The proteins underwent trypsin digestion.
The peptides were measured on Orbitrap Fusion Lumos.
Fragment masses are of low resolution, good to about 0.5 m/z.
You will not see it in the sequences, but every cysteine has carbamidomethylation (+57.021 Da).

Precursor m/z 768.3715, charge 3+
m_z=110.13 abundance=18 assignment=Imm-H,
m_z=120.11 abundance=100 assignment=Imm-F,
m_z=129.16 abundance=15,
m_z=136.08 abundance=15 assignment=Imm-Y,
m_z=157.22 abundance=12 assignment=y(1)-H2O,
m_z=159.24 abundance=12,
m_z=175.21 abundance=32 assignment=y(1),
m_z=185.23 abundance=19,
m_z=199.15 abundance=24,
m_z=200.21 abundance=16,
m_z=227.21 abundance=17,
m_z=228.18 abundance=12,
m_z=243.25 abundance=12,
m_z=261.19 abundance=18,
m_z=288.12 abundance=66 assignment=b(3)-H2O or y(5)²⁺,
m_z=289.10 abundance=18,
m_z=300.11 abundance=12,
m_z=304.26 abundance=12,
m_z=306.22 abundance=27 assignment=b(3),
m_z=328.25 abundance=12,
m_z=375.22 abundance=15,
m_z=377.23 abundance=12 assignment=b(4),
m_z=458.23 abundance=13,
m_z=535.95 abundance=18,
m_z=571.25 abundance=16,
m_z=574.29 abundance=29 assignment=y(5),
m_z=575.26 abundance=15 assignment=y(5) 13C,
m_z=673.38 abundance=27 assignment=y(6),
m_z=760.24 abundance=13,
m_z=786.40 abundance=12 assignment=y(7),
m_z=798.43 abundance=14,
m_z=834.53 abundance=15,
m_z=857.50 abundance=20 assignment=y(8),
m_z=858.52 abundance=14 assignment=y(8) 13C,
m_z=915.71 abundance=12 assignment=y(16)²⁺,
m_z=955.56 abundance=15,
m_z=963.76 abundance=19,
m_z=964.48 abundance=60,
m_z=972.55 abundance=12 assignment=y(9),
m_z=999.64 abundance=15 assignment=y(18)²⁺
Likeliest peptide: ASFAPYNTQHDVDALVNAVDR (0.99)
Calculated mass: 2302.0978 Da
Share of listed intensity explained: 53%
Cleavages seen: 9 of 20
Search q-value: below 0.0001
Order not shown by the fragments: A1-F3, Y6-V12, N17-D20